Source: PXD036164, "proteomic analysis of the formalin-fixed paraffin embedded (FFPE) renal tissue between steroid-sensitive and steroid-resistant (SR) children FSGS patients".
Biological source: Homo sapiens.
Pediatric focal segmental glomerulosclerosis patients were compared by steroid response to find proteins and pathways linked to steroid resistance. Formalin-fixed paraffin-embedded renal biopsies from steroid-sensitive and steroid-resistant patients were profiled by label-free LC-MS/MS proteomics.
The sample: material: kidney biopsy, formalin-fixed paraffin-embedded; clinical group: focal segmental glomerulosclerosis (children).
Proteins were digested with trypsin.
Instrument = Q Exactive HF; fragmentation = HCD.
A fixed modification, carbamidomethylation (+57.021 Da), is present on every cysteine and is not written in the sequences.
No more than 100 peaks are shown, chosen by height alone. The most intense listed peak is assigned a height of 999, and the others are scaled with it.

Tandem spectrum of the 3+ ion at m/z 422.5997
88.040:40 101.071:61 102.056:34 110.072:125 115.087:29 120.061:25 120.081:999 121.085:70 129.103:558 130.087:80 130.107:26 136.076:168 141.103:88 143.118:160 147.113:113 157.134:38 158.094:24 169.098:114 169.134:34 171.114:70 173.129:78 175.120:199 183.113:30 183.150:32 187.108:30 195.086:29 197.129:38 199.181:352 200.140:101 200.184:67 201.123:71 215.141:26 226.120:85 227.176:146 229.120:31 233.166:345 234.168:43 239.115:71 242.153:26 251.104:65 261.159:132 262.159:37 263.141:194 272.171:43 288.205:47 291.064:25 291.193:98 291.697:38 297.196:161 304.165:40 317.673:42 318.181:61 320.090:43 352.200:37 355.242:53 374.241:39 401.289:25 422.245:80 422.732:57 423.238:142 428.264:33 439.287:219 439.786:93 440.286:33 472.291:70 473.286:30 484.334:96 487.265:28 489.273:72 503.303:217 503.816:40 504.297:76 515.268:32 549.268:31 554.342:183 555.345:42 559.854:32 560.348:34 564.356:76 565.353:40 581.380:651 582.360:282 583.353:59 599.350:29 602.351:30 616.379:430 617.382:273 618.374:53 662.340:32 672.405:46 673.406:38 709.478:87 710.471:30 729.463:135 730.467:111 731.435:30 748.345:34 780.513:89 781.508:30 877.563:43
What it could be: {"FLGAPAKPPLVR": "99%"}
PTMs: none; Formula: C61H100N16O13; Error: +9.2 ppm; Intensity explained: 36%; Bonds covered: 9 of 11; Observed mass: 1264.777 Da
Peak assignments: 120.081 -> imm. F, 121.085 -> imm. F+i, 158.094 -> y1-17, 175.120 -> y1, 226.120 -> internal GAP, 233.166 -> a2, 234.168 -> a2+i, 242.153 -> internal LGA, 261.159 -> b2, 291.193 -> y5(2+), 291.697 -> y5(2+)+i, 318.181 -> b3, 355.242 -> y6(2+), 439.287 -> y8(2+), 439.786 -> y8(2+)+i, 440.286 -> y8(2+)+2i, 484.334 -> y4, 559.854 -> y11(2+), 564.356 -> y5-17, 581.380 -> y5, 709.478 -> y6, 780.513 -> y7, 877.563 -> y8